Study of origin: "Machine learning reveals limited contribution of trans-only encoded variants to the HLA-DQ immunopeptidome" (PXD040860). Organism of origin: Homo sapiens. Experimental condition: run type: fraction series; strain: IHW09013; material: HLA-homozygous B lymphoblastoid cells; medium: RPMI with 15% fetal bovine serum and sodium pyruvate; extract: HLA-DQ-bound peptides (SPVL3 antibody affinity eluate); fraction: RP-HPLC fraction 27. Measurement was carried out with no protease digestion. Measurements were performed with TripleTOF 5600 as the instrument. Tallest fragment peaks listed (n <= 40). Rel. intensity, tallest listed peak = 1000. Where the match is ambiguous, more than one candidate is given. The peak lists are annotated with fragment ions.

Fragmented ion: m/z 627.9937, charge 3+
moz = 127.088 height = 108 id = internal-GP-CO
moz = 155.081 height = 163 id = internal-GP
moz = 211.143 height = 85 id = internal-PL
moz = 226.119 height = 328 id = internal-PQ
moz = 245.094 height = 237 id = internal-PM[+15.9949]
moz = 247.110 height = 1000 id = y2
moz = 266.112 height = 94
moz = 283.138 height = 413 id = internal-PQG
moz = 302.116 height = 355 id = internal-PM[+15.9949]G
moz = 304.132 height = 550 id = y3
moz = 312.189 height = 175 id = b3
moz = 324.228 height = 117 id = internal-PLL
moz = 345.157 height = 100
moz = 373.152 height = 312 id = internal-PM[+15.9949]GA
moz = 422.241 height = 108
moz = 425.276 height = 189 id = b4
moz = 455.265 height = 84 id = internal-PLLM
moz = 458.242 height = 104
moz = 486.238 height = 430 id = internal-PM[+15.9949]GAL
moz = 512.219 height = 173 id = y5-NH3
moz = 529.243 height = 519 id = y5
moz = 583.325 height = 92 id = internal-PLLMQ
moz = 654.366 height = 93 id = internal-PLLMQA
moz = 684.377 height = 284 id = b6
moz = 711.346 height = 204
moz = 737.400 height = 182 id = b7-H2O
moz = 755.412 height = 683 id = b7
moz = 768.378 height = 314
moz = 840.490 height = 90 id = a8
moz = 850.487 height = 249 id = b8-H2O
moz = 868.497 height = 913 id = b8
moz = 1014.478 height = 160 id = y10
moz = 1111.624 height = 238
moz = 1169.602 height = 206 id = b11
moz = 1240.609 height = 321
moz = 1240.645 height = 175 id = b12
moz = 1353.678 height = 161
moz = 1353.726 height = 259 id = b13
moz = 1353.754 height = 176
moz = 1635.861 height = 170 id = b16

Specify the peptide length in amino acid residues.
18 residues in total.

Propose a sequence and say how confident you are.
TPLLMQALPM[+15.9949]GALPQGPM (confidence 99%)